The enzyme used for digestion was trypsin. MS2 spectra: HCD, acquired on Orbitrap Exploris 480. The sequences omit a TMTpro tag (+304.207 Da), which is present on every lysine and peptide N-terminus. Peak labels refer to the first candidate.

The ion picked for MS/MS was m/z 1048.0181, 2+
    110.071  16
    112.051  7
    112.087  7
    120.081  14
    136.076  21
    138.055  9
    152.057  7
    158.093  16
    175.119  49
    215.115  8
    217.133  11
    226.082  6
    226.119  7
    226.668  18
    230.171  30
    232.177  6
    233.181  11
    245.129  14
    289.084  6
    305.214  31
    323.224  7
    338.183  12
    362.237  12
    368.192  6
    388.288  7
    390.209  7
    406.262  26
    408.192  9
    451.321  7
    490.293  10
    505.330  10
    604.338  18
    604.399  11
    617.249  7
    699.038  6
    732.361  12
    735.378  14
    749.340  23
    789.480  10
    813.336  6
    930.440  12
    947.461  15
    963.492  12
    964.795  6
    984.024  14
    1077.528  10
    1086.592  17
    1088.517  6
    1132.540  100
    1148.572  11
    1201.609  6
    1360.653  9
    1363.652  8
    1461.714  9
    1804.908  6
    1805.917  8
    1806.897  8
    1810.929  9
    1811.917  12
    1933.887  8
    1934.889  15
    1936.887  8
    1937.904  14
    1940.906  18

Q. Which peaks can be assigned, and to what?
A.
175.12  y(1)
338.18  y(2)
947.46  y(7)
1132.54  y(10)
1360.65  y(12)
362.24  b(1)
490.29  b(2)
604.34  b(3)
735.38  b(4)
963.49  b(6)
1077.53  b(8)
1148.57  b(9)
158.09  y(1)-17
930.44  y(7)-17
226.12  internal GAP
408.19  internal PFY
112.09  imm R-17
120.08  imm F
136.08  imm Y
305.21  intact tag

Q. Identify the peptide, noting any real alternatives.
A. GQNMLDGGAPFYTTYR
Confidence: very high, 99%

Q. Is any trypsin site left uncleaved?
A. Missed sites: 0.

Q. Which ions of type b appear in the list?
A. b1, b2, b3, b4, b6, b8 and b9.

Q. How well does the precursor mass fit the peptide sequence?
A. The m/z calculates to 1048.0155, so the error is +2.4 ppm.